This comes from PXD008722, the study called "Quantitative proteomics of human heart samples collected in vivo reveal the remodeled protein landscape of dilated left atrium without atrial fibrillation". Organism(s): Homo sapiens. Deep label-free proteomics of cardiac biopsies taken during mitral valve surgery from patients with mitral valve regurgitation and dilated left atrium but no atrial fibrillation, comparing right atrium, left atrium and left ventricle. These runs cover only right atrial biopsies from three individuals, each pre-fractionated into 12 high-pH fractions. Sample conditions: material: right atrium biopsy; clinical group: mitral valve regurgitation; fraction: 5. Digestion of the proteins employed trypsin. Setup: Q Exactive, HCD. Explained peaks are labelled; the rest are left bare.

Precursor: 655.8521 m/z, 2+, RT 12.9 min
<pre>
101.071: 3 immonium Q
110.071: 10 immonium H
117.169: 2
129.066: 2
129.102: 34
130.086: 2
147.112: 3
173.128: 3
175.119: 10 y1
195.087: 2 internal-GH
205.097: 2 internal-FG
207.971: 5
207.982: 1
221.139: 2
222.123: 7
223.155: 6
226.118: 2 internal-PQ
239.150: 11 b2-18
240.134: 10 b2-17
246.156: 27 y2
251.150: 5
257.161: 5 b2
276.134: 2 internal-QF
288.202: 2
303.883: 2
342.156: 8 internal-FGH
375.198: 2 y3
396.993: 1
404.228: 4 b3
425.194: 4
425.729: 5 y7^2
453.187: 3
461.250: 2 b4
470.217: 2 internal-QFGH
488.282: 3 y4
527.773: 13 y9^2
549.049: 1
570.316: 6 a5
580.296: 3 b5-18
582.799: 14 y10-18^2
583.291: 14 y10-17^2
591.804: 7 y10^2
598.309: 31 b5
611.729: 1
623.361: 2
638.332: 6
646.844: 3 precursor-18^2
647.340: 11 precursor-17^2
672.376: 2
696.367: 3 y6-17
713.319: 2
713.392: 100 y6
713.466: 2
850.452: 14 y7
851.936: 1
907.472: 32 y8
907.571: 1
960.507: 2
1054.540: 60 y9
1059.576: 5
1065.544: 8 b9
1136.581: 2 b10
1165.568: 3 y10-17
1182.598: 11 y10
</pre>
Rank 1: KQFGHPQIEAR (very high, 99%)
Molecular formula: C58H91N19O16; Calculated mass: 1309.6891 Da; Intensity explained: 80%; Cleavages seen: 9 of 10; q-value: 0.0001; Protein's organism: Homo sapiens; Residues the ladder does not order: P6-Q7